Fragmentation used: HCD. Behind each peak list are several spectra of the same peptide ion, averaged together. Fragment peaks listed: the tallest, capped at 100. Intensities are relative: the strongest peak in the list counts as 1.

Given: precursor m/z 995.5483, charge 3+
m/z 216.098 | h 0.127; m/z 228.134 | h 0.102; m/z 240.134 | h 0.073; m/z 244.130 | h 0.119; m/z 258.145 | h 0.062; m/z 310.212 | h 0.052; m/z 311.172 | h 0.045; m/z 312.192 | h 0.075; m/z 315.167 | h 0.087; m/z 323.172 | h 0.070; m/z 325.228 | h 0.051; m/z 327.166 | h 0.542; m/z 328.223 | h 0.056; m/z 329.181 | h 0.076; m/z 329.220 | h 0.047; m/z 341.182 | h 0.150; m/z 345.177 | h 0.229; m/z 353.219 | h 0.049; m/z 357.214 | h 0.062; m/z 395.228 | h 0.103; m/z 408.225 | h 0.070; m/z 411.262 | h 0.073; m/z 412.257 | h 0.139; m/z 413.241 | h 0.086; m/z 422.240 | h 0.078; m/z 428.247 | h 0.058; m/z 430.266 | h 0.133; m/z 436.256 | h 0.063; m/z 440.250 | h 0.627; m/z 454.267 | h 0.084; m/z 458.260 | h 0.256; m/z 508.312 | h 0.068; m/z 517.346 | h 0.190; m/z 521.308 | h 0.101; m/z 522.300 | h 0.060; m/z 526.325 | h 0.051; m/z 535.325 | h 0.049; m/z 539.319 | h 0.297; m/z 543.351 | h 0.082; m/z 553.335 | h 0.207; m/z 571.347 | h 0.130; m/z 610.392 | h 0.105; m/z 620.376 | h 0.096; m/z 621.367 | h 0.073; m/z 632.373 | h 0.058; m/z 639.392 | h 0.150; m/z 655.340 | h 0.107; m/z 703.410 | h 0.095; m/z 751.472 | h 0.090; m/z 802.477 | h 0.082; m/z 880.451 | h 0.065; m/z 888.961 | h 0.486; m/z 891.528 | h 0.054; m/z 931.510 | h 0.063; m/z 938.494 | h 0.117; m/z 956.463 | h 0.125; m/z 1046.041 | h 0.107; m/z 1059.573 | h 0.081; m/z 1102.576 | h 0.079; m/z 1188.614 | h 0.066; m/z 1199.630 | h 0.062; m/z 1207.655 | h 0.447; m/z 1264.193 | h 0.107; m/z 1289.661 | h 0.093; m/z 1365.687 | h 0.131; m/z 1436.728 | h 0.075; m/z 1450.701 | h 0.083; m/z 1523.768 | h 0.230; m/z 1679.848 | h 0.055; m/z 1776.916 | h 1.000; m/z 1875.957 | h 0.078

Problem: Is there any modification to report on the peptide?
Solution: The answer is no.

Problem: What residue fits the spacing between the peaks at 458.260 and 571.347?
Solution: Gap: 113.087 | Match: leucine or isoleucine (L/I) | Residue mass: 113.084

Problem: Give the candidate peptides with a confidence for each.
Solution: SGVTILPLLSQVPGVSFTEQEVADLTKR (firm)

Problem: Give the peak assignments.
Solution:
y16	1776.916
b5-H2O	440.250
b4-H2O	327.166
y16++	888.961
y22++	1207.655
int PLLSQ	539.319
b5	458.260
y13	1523.768
b4	345.177
b6-H2O	553.335
y4	517.346
int PGVS	341.182
a5	430.266
b6	571.347
int SQ	216.098
b3	244.130
y17++	938.494
y19++	1046.041
y23++	1264.193
int QV	228.134
y6	703.410
y11	1289.661
int SQV	315.167
a6	543.351
y7	802.477
y9	1059.573
y20++	1102.576
y17	1875.957
int LSQ	329.181
y12	1436.728
int PLLS	411.262
int GVT-H2O	240.134
y10	1188.614
y16-NH3++	880.451
y8	931.510
int GVT	258.145
y5	632.373
int LSQV	428.247
int TIL	328.223
y15	1679.848
int TIL-H2O	310.212
int VPGV	353.219
int LSQ-H2O	311.172